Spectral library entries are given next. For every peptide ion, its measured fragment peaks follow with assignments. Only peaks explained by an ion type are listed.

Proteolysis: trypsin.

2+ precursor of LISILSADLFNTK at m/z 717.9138
[
1208.638,26 y11
1008.527,30 y9
895.449,32 y8
808.411,6 y7
622.349,9 y5
509.271,12 y4
492.246,7 y4-NH3
409.281,22 b4-H2O
362.203,11 y3
314.207,38 b3
296.197,48 b3-H2O
274.102,8 internal-SAD
227.175,54 b2
201.123,38 internal-IS
199.180,100 a2
173.128,30 internal-IS-CO
147.113,11 y1
129.102,13 y1-H2O
120.081,29 imm F
]
P(correct): 99%

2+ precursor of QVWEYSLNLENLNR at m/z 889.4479
[
1550.754,65 y12
1364.687,52 y11
1235.636,76 y10
1072.571,76 y9
985.539,17 y8
872.459,48 y7
758.413,13 y6
645.330,24 y5
525.247,14 b4-H2O
516.287,21 y4
397.188,42 b3-NH3
316.129,47 internal-WE
288.136,11 internal-WE-CO
228.134,69 b2
210.124,40 b2-H2O
200.140,100 a2
175.119,13 y1
159.092,81 imm W
136.076,59 imm Y
]
P(correct): 99%

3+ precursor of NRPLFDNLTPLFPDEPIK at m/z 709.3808
[
1156.634,8 y10
1071.556,26 b9
1055.579,100 y9
1054.556,14 b9-H2O iso1
1053.552,14 b9-H2O
1043.563,19 a9
970.502,26 b8
958.522,13 y8
942.518,18 a8
857.427,81 b7
845.441,53 y7
743.381,26 b6
700.364,13 internal-PLFDNL
698.372,85 y6
680.363,4 y6-H2O
587.283,3 internal-PLFDN
552.269,5 internal-PDEPI
489.201,5 internal-FPDE
486.292,24 y4
481.289,11 b4
468.283,18 y4-H2O
358.212,13 internal-PLF
357.249,35 y3
342.130,14 internal-PDE
312.190,2 internal-LTP
271.151,21 b2
260.197,11 y2
254.124,18 b2-NH3
245.128,3 internal-FP
230.077,6 internal-DN
215.140,3 internal-LT
213.087,3 internal-PD
211.144,45 internal-PL
199.107,5 internal-TP
185.092,3 internal-PD-CO
183.149,53 internal-PL-CO
181.096,4 internal-TP-H2O
171.113,3 internal-TP-CO
147.113,14 y1
]
P(correct): 99%